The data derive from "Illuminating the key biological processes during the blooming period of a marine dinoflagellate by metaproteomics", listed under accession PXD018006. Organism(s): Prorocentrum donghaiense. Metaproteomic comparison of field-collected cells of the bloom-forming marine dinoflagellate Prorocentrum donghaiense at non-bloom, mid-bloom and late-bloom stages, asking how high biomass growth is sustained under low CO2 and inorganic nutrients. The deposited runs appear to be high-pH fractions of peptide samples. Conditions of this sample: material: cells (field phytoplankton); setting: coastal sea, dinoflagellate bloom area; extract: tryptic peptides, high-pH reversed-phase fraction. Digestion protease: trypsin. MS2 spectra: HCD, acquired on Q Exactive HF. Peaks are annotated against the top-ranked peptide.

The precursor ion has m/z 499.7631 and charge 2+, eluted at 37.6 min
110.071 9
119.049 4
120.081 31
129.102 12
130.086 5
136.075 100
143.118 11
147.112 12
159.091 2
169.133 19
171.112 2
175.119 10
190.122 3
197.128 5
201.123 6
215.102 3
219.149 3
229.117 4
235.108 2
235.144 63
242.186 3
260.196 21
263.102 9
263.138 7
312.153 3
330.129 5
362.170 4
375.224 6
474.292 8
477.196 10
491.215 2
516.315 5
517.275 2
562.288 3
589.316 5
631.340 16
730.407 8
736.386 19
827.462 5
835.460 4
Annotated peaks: y1 at 147.112, y2 at 260.196, y3 at 375.224, y4 at 474.292, y5 at 589.316, y6 at 736.386, y7 at 835.460, b2 at 263.138, y1-H2O at 129.102, y1-NH3 at 130.086, y2-H2O at 242.186, a2 at 235.144, int. DL-CO at 201.123, int. DV at 215.102, int. DL at 229.117, int. FD-CO at 235.108, int. FD at 263.102, int. DVD at 330.129, int. VFD at 362.170, int. FDVD at 477.196, immonium F at 120.081, immonium Y at 136.075
Rank 1: YVFDVDLK
Posterior probability: 99%
Elemental formula: C48H71N9O14
Share of listed intensity explained: 75%
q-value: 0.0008